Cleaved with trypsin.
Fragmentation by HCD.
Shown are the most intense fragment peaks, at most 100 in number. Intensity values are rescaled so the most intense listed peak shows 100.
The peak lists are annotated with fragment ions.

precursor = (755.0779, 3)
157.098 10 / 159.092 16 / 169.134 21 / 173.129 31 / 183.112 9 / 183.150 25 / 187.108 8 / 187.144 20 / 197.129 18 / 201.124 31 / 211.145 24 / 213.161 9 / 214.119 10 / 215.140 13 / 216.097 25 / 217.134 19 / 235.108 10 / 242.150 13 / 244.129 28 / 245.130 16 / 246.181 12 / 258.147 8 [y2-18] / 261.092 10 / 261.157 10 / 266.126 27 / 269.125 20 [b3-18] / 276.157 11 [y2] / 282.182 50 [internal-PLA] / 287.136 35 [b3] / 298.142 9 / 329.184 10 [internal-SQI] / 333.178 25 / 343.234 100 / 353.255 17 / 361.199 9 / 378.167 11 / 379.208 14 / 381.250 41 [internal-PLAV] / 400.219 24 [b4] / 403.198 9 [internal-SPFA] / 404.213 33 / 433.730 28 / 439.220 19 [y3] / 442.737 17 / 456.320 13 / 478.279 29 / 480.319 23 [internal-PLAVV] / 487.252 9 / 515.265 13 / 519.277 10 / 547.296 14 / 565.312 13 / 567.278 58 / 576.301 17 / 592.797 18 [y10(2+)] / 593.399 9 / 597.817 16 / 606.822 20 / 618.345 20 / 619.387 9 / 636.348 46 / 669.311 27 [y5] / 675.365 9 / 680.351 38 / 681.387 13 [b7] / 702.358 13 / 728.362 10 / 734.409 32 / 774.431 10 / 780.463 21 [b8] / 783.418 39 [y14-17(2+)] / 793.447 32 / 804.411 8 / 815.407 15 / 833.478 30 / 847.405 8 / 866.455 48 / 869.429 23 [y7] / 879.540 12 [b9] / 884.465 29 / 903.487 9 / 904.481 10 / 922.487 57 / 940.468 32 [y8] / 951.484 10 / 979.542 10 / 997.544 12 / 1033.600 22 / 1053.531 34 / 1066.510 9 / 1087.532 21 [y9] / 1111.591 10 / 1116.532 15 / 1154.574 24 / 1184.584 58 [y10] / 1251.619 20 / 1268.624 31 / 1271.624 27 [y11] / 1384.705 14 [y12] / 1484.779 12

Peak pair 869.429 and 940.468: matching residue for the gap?
The interval measures 71.039 and matches alanine (A), residue mass 71.037.

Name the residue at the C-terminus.
K, lysine.

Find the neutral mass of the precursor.
By the relation M = (m/z − 1.00728) × 3, M is 2262.212 Da.

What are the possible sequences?
- ASQIPLAVVISPFASLTEYEK (99%)
Another precursor seems to contribute: HQLVSAFTLNTMELIYAGEK/3 at m/z 755.73, with b2 266.126, y3 333.178, b3 379.208, y4 404.213, b4 478.279, b5 565.312, y5 567.278, b6 636.348, y7 793.447, b8 884.465, y8 922.487, b9 997.544, y9 1053.531, b10 1111.591, y10 1154.574, y11 1268.624